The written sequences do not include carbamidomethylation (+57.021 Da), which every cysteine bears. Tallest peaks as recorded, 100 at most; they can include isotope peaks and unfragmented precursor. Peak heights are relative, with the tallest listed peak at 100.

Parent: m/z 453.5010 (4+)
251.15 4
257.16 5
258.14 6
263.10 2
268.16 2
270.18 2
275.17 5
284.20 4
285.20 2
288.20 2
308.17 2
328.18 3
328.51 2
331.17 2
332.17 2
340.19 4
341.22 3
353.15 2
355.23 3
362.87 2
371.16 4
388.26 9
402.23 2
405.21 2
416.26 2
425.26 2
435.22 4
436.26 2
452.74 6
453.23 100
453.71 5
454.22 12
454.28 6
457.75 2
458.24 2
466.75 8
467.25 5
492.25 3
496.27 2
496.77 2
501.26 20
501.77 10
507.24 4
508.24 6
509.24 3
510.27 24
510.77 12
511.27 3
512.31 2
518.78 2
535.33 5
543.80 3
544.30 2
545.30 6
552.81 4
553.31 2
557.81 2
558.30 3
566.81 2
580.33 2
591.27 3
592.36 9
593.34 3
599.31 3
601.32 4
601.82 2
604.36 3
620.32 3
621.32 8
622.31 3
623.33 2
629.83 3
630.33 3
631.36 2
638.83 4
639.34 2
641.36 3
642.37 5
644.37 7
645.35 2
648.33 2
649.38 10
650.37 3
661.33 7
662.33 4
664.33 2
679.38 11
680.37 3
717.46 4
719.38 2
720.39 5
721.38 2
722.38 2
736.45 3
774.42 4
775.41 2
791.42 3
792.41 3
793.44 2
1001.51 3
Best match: EIIRHPGESISGFIQK 0.99
Calculated monoisotopic mass: 1809.9737 Da | Precursor mass error: +0.6 ppm | Matched intensity: 37% | Bond coverage: 9 of 15 | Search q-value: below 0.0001 | Source protein: Transcriptional regulator (MXAN_5814, Q1D072) | Taxon: Myxococcus xanthus
Identified fragments:
y2: 275.17
y3: 388.26
y4: 535.33
y4 2+: 268.16
y6: 679.38
y6 2+: 340.19
b4: 512.31
b5: 649.38
b7 2+: 402.23
b8 2+: 466.75
b9 2+: 510.27
b10 2+: 566.81
b12 2+: 638.83
y2-H2O: 257.16
y2-NH3: 258.14
y9-NH3 2+: 496.27
y13-H2O 2+: 719.38
b5-H2O: 631.36
b8-H2O 2+: 457.75
b8-NH3 2+: 458.24
b9-H2O: 1001.51
b9-H2O 2+: 501.26
b10-H2O 2+: 557.81
b10-NH3 2+: 558.30
b11-H2O 2+: 601.32
b12-H2O 2+: 629.83
int(PGES): 371.16
b8 2+ isotope: 467.25
y9-NH3 2+ isotope: 496.77
b9-H2O 2+ isotope: 501.77
b9 2+ isotope: 510.77
b9 2+ 2nd isotope: 511.27
b11-H2O 2+ isotope: 601.82
b12-H2O 2+ isotope: 630.33
b12 2+ isotope: 639.34

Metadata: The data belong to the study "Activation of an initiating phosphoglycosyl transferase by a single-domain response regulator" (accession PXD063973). The sample was obtained from Myxococcus xanthus DK 1622. The study asks how the phosphorylated single-domain response regulator EpsW activates exopolysaccharide biosynthesis in Myxococcus xanthus. It compares whole-cell proteomes of an epsW deletion mutant and wild type, and uses MiniTurbo proximity labelling (mTurbo-EpsW versus an sfGFP-mTurbo control) in wild type, difE and difD difG mutant backgrounds to find EpsW interaction partners. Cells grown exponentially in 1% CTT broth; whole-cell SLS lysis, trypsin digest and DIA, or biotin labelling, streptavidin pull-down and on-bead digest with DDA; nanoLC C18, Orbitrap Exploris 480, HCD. Sample conditions: strain: DK1622 background; material: cells. Proteins were proteolysed with trypsin. Acquisition: HCD on Orbitrap Exploris 480.